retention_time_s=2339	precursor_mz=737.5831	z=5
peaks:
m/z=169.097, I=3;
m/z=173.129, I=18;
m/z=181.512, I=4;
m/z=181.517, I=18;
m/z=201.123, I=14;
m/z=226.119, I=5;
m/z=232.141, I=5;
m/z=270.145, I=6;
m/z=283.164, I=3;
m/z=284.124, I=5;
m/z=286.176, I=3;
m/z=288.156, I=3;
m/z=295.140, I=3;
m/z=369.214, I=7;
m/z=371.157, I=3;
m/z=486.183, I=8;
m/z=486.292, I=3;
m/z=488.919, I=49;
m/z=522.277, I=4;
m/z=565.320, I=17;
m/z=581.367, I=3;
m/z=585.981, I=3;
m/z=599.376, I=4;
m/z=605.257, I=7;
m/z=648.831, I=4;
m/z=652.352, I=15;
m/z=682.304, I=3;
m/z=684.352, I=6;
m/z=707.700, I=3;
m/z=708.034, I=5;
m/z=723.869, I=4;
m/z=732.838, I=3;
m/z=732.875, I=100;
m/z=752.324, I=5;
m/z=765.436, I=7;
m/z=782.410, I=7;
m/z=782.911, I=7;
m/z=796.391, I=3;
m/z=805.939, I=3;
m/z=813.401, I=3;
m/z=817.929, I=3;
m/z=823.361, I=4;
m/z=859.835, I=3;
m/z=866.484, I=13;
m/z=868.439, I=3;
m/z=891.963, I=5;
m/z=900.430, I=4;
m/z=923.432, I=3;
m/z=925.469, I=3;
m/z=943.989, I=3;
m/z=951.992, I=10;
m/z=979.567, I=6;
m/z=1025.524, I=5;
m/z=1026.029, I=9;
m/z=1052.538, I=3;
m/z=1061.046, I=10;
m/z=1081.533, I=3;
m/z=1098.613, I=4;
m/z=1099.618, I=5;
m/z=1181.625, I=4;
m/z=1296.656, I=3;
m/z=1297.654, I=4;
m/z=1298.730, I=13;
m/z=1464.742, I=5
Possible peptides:
* TVSVVLINKTDQPQSYEFAVPADSDLTLSPHVGR (prob. 0.99)
Chemical formula: C163H259N43O54 | Share of listed intensity explained: 82% | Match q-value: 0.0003
Fragment matches: internal-PA (169.097); a2 (173.129); b2 (201.123); internal-QP (226.119); y2 (232.141); b3-H2O (270.145); y5++ (283.164); internal-PAD (284.124); internal-VSV (286.176); b3 (288.156); b4-H2O (369.214); internal-PADS (371.157); internal-PADSD (486.183); b5 (486.292); y14+++ (488.919); y5 (565.320); b6-H2O (581.367); b6 (599.376); internal-PQSYE (605.257); y12++ (648.831); y6 (652.352); y13++ (684.352); y14-H2O++ (723.869); y14++ (732.875); internal-PQSYEF (752.324); y7 (765.436); y15++ (782.410); y15++ isotope (782.911); b15++ (805.939); y16++ (817.929); y8 (866.484); b17++ (951.992); y9 (979.567); b18++ (1025.524); b18++ isotope (1026.029); b19-NH3++ (1052.538); b19++ (1061.046); y11 (1181.625); y12 (1296.656); y12 isotope (1297.654); b12 (1298.730); y14 (1464.742)

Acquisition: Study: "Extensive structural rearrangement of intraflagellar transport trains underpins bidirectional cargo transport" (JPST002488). Sample: Chlamydomonas reinhardtii. Proteolysis was carried out with trypsin. Source instrument: Orbitrap Eclipse.